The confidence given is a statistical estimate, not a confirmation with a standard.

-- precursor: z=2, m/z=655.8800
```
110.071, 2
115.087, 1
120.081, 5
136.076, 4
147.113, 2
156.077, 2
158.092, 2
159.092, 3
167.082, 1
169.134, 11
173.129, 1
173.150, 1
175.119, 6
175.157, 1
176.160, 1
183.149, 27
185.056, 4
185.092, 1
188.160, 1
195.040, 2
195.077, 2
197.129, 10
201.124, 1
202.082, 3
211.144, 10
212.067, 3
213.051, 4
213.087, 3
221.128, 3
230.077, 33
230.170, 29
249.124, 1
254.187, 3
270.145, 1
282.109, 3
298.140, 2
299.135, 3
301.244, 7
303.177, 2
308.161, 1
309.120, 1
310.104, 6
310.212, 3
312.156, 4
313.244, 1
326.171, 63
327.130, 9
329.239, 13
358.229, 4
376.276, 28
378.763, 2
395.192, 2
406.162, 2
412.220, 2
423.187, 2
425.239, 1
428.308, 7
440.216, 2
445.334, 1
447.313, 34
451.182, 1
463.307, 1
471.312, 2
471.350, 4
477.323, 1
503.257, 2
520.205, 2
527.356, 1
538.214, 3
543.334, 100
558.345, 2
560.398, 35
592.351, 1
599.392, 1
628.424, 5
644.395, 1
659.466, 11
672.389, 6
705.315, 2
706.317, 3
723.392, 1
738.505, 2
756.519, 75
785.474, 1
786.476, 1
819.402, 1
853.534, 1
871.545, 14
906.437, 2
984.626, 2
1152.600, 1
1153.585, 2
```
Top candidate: DNPLDPVLAK[+229.1629]
Match probability: 99%
Elemental formula: C56[13C]4H100N13[15N]O18
Theoretical neutral mass: 1309.7445 Da
Error: +0.8 ppm
Share of listed intensity explained: 55%
Bonds covered: 8 of 9
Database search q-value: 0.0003
Protein: Leucine-rich repeat-containing protein 59 (LRRC59, Q96AG4)
Species: Homo sapiens
Order not shown by the fragments: D1-N2
Peak assignments: 376.276 y(1) | 447.313 y(2) | 560.398 y(3) | 659.466 y(4) | 756.519 y(5) | 378.763 y(5)^2 | 871.545 y(6) | 984.626 y(7) | 230.077 b(2) | 327.130 b(3) | 440.216 b(4) | 853.534 y(6)-18 | 212.067 b(2)-18 | 213.051 b(2)-17 | 309.120 b(3)-18 | 310.104 b(3)-17 | 423.187 b(4)-17 | 538.214 b(5)-17 | 202.082 a(2) | 299.135 a(3) | 412.220 a(4) | 310.212 int. PVL | 312.156 int. DPV | 326.171 int. PLD | 425.239 int. LDPV | 230.170 cleaved tag

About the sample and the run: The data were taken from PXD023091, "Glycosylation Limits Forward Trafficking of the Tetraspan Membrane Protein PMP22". The sample comes from Homo sapiens. The study asks how N-glycosylation and ER quality control factors limit plasma membrane trafficking of PMP22 and its Charcot-Marie-Tooth disease variants. Myc-tagged wild type, glycosylation-deficient N41Q and unstable L16P PMP22 were expressed in HEK293 cells and co-immunoprecipitated with anti-myc beads; interacting proteins were quantified by TMT 6-plex against mock (untagged) controls. The sample: strain: HEK293; material: cell lysate; treatment: anti-myc co-immunoprecipitation (PMP22 bait); extract: anti-myc immunoprecipitate; method: TMT 6-plex, MudPIT LC-MS/MS. Protein cleavage by trypsin. Fragmentation was carried out by HCD.